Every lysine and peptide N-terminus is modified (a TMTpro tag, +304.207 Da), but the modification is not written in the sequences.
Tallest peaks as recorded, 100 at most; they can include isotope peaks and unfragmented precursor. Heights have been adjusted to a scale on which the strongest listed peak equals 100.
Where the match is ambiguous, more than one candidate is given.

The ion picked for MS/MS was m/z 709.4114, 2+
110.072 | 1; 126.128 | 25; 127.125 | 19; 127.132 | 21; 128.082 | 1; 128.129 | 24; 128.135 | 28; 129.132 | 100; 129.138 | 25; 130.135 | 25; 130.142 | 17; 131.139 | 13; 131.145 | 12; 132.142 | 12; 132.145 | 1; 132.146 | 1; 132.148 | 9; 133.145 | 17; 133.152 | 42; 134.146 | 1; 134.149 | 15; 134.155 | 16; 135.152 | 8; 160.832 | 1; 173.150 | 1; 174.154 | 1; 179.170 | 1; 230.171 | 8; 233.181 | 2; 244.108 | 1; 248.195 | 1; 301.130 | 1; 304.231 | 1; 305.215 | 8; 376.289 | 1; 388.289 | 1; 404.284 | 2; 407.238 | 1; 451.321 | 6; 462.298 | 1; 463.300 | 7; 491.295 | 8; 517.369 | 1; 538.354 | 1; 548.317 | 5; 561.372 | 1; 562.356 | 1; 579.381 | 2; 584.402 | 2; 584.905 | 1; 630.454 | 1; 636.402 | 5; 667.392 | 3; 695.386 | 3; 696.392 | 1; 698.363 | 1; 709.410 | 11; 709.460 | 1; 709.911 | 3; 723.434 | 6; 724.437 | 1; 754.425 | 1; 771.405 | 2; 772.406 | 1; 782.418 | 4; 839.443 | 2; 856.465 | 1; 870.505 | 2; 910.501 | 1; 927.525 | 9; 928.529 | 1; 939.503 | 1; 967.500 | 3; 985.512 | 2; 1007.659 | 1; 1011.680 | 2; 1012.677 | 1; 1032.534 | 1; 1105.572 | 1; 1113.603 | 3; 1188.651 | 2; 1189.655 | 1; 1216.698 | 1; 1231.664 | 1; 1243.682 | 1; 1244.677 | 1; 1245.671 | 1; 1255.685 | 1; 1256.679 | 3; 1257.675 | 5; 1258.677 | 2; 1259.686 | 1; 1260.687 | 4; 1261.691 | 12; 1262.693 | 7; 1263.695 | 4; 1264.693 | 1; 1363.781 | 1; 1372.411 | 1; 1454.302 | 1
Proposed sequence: WGFSGQK
Est. probability: 99%
Not ruled out: -
Chemical formula: C54[13C]14H102N12[15N]4O16
Monoisotopic mass: 1416.8011 Da
Mass error: +5.1 ppm
Bonds covered: 6 of 6
Protein: UDP-glucose:glycoprotein glucosyltransferase 1 (Uggt1, Q6P5E4)
Residues: 1238-1244
Taxon: Mus musculus
Precursor neutral mass: 1416.808 Da
Peaks accounted for: y1 (451.32), y2 (579.38), y3 (636.40), y4 (723.43), y5 (870.51), y6 (927.53), b1 (491.30), b2 (548.32), b3 (695.39), b4 (782.42), b5 (839.44), b6 (967.50), y2-H2O (561.37), y2-NH3 (562.36), y6-NH3 (910.50), a1 (463.30), a3 (667.39), a4 (754.43), a6 (939.50), parent++ (709.41), whole tag (305.22), reporter ion (126.13), reporter ion (127.13), reporter ion (127.13), reporter ion (128.13), reporter ion (128.14), reporter ion (129.13), reporter ion (129.14), reporter ion (130.14), reporter ion (130.14), reporter ion (131.14), reporter ion (131.15), reporter ion (132.14), reporter ion (132.15), reporter ion (132.15), reporter ion (132.15), reporter ion (133.15), reporter ion (133.15), reporter ion (134.15), reporter ion (134.15), reporter ion (134.16), reporter ion (135.15), b3 M+1 (696.39), parent++ M+1 (709.91), y4 M+1 (724.44), y6 M+1 (928.53)

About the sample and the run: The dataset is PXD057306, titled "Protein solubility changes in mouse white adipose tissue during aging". The biological source of the sample is Mus musculus. Experimental condition: run type: fraction series; material: white adipose tissue; fraction: basic pH reverse phase fraction 40. Enzymatic digestion was performed using trypsin. Spectra were acquired by HCD fragmentation; the instrument was Q Exactive HF.